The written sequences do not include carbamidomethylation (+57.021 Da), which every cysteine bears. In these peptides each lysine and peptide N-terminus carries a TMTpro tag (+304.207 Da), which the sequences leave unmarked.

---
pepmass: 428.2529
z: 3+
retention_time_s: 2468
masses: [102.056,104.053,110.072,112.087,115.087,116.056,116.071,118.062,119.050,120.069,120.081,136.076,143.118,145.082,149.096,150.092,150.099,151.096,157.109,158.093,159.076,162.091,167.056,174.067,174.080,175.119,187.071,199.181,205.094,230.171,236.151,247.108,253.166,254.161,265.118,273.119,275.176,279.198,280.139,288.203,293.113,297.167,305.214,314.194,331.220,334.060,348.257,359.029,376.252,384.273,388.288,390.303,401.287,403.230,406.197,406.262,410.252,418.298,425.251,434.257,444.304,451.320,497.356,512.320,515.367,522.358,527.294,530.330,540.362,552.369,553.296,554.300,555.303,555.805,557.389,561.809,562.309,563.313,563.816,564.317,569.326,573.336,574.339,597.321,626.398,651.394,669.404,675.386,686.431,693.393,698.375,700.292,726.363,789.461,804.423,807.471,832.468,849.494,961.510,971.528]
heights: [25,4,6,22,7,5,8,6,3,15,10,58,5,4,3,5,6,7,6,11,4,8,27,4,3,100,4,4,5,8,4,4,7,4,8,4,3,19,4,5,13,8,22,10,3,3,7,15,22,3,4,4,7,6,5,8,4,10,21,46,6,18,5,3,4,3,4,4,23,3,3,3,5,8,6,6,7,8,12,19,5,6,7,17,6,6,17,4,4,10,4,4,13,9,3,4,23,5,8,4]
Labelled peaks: {"y(1) +R": 175.119, "y(2) +R": 331.220, "y(3) +L": 444.304, "y(4) +L": 557.389, "y(4)^2": 279.198, "y(5) +E": 686.431, "y(6) +Y": 849.494, "y(6)^2": 425.251, "b(1) +E": 434.257, "b(2) +Y": 597.321, "b(3) +E": 726.363, "y(1)-H2O": 157.109, "y(1)-NH3": 158.093, "y(2)-NH3": 314.194, "y(4)-NH3": 540.362, "y(5)-NH3": 669.404, "y(6)-NH3": 832.468, "a(1)": 406.262, "a(2)": 569.326, "a(3)": 698.375, "int(YE-CO)": 265.118, "int(YE)": 293.113, "int(YEL)": 406.197, "int(ELLR)": 512.320, "Imm-E": 102.056, "Imm-R-NH3": 112.087, "Imm-Y": 136.076, "intact tag": 305.214}
Best match: EYELLRR [very high]
Modified residues: only the fixed ones
Calculated mass: 1281.7366 Da
Precursor mass error: +0.2 ppm
Explained intensity: 52%
Backbone bonds with an ion: 6 of 6
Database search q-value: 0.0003
Measured neutral mass: 1281.737 Da

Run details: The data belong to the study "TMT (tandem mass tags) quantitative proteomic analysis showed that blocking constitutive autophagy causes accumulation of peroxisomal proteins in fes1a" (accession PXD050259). The sample was taken from Arabidopsis thaliana. Recorded for this sample: material: seedlings; medium: MS solid medium. Digested with trypsin. MS/MS on Q Exactive HF, fragmentation by HCD.